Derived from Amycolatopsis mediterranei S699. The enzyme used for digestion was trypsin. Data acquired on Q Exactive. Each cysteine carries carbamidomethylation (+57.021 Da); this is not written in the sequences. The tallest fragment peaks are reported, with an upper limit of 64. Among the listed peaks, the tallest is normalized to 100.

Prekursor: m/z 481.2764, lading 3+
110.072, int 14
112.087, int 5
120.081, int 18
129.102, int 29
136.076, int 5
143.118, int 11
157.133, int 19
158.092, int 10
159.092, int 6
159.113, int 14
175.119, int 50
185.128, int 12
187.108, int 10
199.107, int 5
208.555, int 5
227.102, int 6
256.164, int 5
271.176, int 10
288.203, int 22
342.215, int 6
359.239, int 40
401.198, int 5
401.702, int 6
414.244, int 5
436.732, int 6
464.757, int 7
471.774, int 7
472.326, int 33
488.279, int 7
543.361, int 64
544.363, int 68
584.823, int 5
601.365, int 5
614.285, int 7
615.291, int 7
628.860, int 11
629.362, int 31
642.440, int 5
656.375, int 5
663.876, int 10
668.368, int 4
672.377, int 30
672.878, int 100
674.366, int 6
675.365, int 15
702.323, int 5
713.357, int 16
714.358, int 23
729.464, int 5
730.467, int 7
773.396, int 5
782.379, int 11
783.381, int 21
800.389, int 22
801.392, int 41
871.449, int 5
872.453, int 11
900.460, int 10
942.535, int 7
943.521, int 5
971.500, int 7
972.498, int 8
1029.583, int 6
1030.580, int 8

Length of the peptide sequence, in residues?
14 amino acid residues.

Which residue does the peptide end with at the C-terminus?
Arginine, symbol R.

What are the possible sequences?
VSARPSDSVALALR (very high, 99%)

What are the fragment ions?
112.087 [imm R-NH3] | 158.092 [y1-NH3] | 159.113 [a2] | 175.119 [y1] | 187.108 [b2] | 256.164 [internal ALA] | 271.176 [y2-NH3] | 288.203 [y2] | 342.215 [y3-NH3] | 359.239 [y3] | 414.244 [b4] | 472.326 [y4] | 543.361 [y5] | 713.357 [b7] | 729.464 [y7] | 782.379 [b8-H2O] | 800.389 [b8]

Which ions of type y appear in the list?
y1, y2, y3, y4, y5 and y7.

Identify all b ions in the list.
b2, b4, b7 and b8.

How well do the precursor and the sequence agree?
The mass error is +1.7 ppm, as the calculated m/z is 481.2756.